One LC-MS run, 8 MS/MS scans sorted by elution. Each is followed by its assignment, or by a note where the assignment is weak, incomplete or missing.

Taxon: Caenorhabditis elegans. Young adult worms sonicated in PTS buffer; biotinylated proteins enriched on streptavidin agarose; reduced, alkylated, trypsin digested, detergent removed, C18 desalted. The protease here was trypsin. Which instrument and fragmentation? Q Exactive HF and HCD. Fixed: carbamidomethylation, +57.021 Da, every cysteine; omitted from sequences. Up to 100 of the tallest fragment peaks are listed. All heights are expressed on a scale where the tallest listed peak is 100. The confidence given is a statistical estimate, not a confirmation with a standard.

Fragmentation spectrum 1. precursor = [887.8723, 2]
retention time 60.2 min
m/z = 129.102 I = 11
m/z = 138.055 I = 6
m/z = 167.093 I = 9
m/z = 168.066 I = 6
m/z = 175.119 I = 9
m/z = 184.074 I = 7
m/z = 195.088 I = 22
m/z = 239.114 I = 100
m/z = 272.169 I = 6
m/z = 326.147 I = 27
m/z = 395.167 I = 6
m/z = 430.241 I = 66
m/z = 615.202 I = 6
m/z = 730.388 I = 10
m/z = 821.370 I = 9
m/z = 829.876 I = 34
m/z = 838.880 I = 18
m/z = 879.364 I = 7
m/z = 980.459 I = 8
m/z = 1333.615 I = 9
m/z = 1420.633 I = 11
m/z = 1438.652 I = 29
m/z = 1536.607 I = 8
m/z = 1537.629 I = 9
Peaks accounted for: 175.119: y1 +R, 430.241: y4 +PAS, 730.388: y7 +SNV, 239.114: b2 +TH, 326.147: b3 +S, 1438.652: y14-98, 395.167: b4-98, 615.202: b11-17^2, 838.880: p-98^2, 879.364: p-17^2
Match: THSS(ph)SNTSYSNVPASR (25%) or THSSSNTS(ph)YSNVPASR (25%) or THSSSNT(ph)SYSNVPASR (20%) or THSSS(ph)NTSYSNVPASR (15%) or another sequence or form (15%)
Source protein: Intermediate filament protein ifc-2 (ifc-2, Q21067) | Taxon: Caenorhabditis elegans

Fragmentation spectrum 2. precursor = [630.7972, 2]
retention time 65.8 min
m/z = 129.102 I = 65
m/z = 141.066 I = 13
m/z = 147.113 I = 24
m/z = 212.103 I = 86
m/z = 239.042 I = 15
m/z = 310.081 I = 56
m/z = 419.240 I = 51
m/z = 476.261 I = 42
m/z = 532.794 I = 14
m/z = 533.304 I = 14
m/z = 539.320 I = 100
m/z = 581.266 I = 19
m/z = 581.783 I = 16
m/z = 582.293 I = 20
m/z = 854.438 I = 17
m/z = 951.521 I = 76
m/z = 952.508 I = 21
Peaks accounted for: 147.113: y1 +K, 539.320: y5, 951.521: y9, 476.261: y9^2, 239.042: b2 +S(ph)A, 310.081: b3 +A, 129.102: y1-18, 141.066: b2-98, 212.103: b3-98
Match: S(ph)AAPSEVPPTPK (90%)
Calculated mass: 1259.5799 Da | Precursor error: -0.0 ppm | Intensity explained: 74% | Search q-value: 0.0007 | Source protein: Aggrecan core protein (CELE_T23E7.2, H2KZS2) | Taxon: Caenorhabditis elegans

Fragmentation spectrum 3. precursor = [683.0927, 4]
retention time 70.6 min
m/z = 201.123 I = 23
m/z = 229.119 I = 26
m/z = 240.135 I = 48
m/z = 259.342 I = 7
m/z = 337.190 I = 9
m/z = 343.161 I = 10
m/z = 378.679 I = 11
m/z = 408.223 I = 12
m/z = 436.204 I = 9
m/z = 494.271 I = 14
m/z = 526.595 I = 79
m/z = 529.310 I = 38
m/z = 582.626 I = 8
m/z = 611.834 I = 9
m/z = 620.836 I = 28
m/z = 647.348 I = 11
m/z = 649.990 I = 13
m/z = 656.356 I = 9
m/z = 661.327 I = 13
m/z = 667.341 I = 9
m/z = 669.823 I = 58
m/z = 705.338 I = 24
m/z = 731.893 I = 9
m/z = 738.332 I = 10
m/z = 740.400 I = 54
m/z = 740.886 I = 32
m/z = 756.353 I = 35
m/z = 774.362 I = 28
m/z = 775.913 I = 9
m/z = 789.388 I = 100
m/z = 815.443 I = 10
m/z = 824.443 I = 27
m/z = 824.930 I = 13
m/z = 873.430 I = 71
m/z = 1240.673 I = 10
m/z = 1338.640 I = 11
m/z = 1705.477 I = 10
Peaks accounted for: 529.310: y4, 1338.640: y11, 669.823: y11^2, 705.338: y12^2 +A, 789.388: y14^2 +PA, 526.595: y14^3, 873.430: y16^2 +PA, 582.626: y16^3, 229.119: b2 +VE, 774.362: b8, 1240.673: y11-98, 620.836: y11-98^2, 656.356: y12-98^2, 740.400: y14-98^2, 775.913: y15-98^2, 824.443: y16-98^2, 756.353: b8-18, 201.123: a2, 240.135: internal APA, 408.223: internal PAPAA
Match: VESTQASAPIPAPAAPTTQKSS(ph)PKER (60%) or VESTQASAPIPAPAAPTTQKS(ph)SPKER (15%) or VESTQASAPIPAPAAPTT(ph)QKSSPKER (5%) or VESTQASAPIPAPAAPT(ph)TQKSSPKER (5%)
Source protein: Ribosome-binding protein 1 (tcc-1, Q9GRZ9) | Taxon: Caenorhabditis elegans

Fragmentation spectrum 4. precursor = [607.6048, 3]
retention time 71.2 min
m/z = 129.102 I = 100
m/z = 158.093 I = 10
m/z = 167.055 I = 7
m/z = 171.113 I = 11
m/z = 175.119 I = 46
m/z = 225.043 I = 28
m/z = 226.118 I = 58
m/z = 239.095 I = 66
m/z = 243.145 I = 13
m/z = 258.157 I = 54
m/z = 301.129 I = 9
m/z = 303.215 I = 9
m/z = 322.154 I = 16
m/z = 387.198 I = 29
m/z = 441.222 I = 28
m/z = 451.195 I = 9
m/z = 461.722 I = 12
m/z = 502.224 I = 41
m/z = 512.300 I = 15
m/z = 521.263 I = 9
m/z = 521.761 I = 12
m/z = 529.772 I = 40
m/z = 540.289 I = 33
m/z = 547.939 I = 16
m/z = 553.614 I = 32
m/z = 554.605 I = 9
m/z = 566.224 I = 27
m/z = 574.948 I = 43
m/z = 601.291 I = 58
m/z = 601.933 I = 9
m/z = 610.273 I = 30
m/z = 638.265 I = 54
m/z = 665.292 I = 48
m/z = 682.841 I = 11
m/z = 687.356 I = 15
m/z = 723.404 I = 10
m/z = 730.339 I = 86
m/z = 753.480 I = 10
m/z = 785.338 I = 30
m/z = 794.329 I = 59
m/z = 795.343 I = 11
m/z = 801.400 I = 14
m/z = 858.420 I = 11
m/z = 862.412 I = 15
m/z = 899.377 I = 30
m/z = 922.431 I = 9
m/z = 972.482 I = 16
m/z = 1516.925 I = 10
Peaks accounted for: 175.119: y1 +R, 322.154: y2 +M(ox), 451.195: y3 +E, 566.224: y4 +D, 665.292: y5 +V, 794.329: y6 +E, 922.431: y7 +K, 461.722: y7^2, 258.157: b2 +RT, 638.265: b5 +S(ph)NV, 785.338: b6 +F, 899.377: b7 +N, 158.093: y1-17, 387.198: y3-64, 502.224: y4-64, 601.291: y5-64, 730.339: y6-64, 441.222: b4-98, 540.289: b5-98, 687.356: b6-98, 801.400: b7-98, 529.772: b9-98^2, 610.273: a5, 574.948: p-98^3, 601.933: p-17^3, 243.145: internal NK
Match: RTS(ph)NVFNKEVDEM(ox)R (90%) or RT(ph)SNVFNKEVDEM(ox)R (10%)
Calculated mass: 1819.7924 Da | Precursor error: +0.1 ppm | Intensity explained: 64% | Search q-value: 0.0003 | Source protein: Acetylcholine receptor subunit alpha-type deg-3 (deg-3, P54244) | Taxon: Caenorhabditis elegans

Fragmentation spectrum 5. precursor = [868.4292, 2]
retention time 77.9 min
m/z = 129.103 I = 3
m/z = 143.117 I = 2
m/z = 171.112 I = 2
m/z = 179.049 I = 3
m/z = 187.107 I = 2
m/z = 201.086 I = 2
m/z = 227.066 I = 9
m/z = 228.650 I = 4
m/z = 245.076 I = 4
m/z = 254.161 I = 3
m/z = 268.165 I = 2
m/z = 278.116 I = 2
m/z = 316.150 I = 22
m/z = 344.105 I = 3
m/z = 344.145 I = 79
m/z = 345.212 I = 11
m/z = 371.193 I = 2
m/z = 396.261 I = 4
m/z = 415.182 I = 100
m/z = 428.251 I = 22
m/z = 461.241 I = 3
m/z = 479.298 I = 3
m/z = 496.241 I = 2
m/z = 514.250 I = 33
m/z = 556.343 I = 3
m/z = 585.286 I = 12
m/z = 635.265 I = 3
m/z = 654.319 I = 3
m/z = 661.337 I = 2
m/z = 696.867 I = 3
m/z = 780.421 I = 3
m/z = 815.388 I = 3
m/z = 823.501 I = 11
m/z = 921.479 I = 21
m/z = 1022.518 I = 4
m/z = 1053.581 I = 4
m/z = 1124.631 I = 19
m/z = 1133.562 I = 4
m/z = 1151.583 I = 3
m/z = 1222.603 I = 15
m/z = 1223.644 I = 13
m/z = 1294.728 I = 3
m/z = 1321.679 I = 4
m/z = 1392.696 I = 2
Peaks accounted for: 345.212: y3 +PTK, 654.319: y5 +KT(ph), 921.479: y8 +PAV, 461.241: y8^2, 1022.518: y9 +T, 1151.583: y10 +E, 1222.603: y11 +A, 1321.679: y12 +V, 661.337: y12^2, 1392.696: y13 +A, 696.867: y13^2, 245.076: b2 +(ac)-SD, 344.145: b3 +V, 415.182: b4 +A, 514.250: b5 +V, 585.286: b6 +A, 815.388: b8 +ET, 129.103: y1-18, 428.251: y4-98, 556.343: y5-98, 823.501: y8-98, 1053.581: y10-98, 1133.562: y10-18, 1124.631: y11-98, 1294.728: y13-98, 227.066: b2-18, 496.241: b5-18, 316.150: a3, 143.117: internal VA-28, 171.112: internal VA, 201.086: internal AE, 268.165: internal PAV, 371.193: internal AVAE, 396.261: internal PAVK
Match: (ac)-SDVAVAETPAVKT(ph)PTK (98%)
Calculated mass: 1734.8441 Da | Precursor error: -0.1 ppm | Intensity explained: 92% | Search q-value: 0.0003

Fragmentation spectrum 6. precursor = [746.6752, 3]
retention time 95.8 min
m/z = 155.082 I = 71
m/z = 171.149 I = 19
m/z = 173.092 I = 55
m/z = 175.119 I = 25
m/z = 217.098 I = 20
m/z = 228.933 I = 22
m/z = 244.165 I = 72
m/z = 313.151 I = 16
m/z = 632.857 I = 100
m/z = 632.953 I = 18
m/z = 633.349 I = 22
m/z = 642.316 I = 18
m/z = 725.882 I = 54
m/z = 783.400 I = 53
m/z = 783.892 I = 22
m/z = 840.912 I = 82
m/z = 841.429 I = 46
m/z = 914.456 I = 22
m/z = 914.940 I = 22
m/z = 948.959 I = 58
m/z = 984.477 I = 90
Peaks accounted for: 175.119: y1 +R, 632.857: y10^2, 725.882: y12^2 +AD, 783.400: y13^2 +D, 840.912: y14^2 +D, 914.456: y15^2 +F, 173.092: b2 +AT, 948.959: y16-98^2, 984.477: y17-98^2, 155.082: b2-18, 313.151: b4-98
Match: ATAS(ph)FDDADSKLEAEYIRR (90%)
Calculated mass: 2237.0002 Da | Precursor error: +1.6 ppm | Intensity explained: 69% | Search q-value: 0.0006 | Source protein: CRAL-TRIO domain-containing protein T23G5.2 (T23G5.2, Q03606) | Taxon: Caenorhabditis elegans

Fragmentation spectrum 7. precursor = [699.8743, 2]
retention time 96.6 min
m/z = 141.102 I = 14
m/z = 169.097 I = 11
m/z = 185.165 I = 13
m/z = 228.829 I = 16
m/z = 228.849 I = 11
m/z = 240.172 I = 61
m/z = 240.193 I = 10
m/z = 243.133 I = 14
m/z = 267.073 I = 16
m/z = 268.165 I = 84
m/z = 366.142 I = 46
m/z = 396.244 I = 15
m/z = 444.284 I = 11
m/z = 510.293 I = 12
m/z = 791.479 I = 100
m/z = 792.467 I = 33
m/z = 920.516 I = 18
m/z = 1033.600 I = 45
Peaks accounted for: 444.284: y4, 791.479: y7 +PIH, 396.244: y7^2, 920.516: y8 +E, 1033.600: y9 +L, 267.073: b2 +S(ph)V, 366.142: b3 +V, 169.097: b2-98, 268.165: b3-98, 510.293: b5-98, 243.133: internal LE
Match: S(ph)VVLEPIHISPK (90%)
Calculated mass: 1397.7320 Da | Precursor error: +1.5 ppm | Intensity explained: 70% | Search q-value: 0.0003 | Source protein: uS12 prolyl 3-hydroxylase (C17G10.1, Q09973) | Taxon: Caenorhabditis elegans

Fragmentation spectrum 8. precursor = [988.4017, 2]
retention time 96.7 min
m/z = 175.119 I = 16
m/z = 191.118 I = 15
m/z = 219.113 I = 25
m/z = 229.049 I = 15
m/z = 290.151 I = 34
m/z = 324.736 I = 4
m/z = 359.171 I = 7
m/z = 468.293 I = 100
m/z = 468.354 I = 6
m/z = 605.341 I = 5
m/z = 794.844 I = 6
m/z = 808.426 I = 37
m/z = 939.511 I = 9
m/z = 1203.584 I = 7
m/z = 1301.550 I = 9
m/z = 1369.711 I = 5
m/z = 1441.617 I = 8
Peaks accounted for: 175.119: y1 +R, 468.293: y4 +PPV, 808.426: y7 +PNE, 1301.550: y11, 219.113: b2 +FA, 290.151: b3 +A, 1203.584: y11-98, 1441.617: y13-98, 794.844: y14-98^2, 191.118: a2
Match: FAAFAS(ph)PDNS(ph)PNEPPVR (90%)
Calculated mass: 1974.7914 Da | Precursor error: -1.3 ppm | Intensity explained: 83% | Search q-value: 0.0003 | Source protein: Transmembrane protein (nrsn-1, O61906) | Taxon: Caenorhabditis elegans